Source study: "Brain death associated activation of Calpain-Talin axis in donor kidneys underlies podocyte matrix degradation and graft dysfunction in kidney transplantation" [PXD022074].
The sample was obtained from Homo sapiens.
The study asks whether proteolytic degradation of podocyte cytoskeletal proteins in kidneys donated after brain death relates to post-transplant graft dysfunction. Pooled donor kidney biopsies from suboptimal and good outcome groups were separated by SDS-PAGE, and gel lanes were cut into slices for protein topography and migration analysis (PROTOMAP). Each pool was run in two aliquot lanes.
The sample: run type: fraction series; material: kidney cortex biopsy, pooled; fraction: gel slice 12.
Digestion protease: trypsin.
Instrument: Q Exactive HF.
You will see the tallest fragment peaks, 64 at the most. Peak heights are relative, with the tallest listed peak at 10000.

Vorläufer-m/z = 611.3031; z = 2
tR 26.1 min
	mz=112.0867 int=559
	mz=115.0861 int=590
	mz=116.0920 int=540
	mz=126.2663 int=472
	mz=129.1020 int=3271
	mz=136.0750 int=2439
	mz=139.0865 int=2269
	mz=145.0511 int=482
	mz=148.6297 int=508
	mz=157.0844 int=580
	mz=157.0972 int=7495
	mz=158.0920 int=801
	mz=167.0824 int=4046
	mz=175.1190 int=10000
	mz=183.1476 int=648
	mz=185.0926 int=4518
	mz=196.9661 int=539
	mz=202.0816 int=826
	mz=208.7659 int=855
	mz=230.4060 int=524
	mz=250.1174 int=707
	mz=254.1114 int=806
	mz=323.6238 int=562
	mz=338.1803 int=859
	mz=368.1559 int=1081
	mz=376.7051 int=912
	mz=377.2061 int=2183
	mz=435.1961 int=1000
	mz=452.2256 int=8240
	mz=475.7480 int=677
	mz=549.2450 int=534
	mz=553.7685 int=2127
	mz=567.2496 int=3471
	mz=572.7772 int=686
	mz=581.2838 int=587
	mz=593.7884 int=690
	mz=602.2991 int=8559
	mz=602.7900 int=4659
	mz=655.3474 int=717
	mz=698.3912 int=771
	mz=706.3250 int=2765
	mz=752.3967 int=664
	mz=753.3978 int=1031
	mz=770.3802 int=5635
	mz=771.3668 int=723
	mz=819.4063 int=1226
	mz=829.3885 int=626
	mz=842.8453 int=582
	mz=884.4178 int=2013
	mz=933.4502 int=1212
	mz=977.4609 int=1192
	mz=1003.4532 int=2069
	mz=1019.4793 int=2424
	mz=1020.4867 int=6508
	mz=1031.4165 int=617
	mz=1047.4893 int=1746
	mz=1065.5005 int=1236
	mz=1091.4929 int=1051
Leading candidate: [+42.0106]-AASNLRDNYR [0.85]
Mods: acetylation on the N-terminus; Molecular formula: C50H80N18O18; Mass error: +1.5 ppm; Bonds covered: 6 of 9; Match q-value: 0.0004; Precursor neutral mass: 1220.592 Da; Stretches of unproven order: A1-A2, N4-R6
Peaks accounted for: 175.1190: y1, 338.1803: y2, 452.2256: y3, 567.2496: y4, 475.7480: y7²⁺, 185.0926: b2, 655.3474: b6, 770.3802: b7, 884.4178: b8, 1047.4893: b9, 158.0920: y1-NH3, 435.1961: y3-NH3, 549.2450: y4-H2O, 706.3250: y5-NH3, 819.4063: y6-NH3, 933.4502: y7-NH3, 1020.4867: y8-NH3, 167.0824: b2-H2O, 254.1114: b3-H2O, 368.1559: b4-H2O, 157.0972: a2, 602.2991: parent-H2O²⁺, 602.7900: parent-NH3²⁺, 202.0816: int(SN), 112.0867: immonium R-NH3, 136.0750: immonium Y